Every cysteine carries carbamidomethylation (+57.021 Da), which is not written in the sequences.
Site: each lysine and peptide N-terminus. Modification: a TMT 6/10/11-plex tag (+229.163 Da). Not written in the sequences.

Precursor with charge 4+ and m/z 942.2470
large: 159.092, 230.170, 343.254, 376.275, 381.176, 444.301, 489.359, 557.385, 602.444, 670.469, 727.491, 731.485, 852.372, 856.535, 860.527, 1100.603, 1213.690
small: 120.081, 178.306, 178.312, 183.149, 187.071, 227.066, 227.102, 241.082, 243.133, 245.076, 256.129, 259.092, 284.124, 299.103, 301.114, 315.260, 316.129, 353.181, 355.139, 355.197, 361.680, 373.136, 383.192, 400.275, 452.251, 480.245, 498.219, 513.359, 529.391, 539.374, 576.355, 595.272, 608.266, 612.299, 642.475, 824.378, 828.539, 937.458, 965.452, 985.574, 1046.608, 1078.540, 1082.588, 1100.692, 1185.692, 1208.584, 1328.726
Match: LTIIGEEDLPPGEVDQELIEDGQWEEILK 99%
Mods: only the fixed ones
Theoretical neutral mass: 3764.9654 Da
Mass error: -1.7 ppm
From protein: 3'(2'),5'-bisphosphate nucleotidase 1 (Bpnt1, Q9Z0S1)
Protein positions: 69-97
Order not shown by the fragments: P10-Q23
Peaks accounted for:
1100.603 → b8+
489.359 → y2+
376.275 → y1+
670.469 → b4+
557.385 → b3+
444.301 → b2+
230.170 → cleaved tag
731.485 → y4+
602.444 → y3+
159.092 → imm(W)
343.254 → b1+
727.491 → b5+
381.176 → int. PPGE
856.535 → b6+
860.527 → y5+
1213.690 → b9+
595.272 → int. PPGEVD
480.245 → int. PPGEV
1046.608 → y6+
187.071 → int. GE
284.124 → int. PGE
529.391 → a3+
243.133 → int. EL
985.574 → b7+
539.374 → b3-H2O+
245.076 → int. ED
498.219 → int. PGEVD
259.092 → int. EE
227.066 → int. ED-H2O
316.129 → int. WE
301.114 → int. DGQ
373.136 → int. DQE
828.539 → a6+
241.082 → int. EE-H2O
642.475 → a4+
315.260 → a1+
383.192 → int. PGEV
1185.692 → a9+
1082.588 → b8-H2O+

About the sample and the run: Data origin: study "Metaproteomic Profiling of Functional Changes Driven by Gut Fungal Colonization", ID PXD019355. The sample under study is from Mus musculus. The sample: material: jejunal tissue. Protease for the digest: trypsin. Spectra were acquired by HCD fragmentation; the instrument was Orbitrap Fusion Lumos.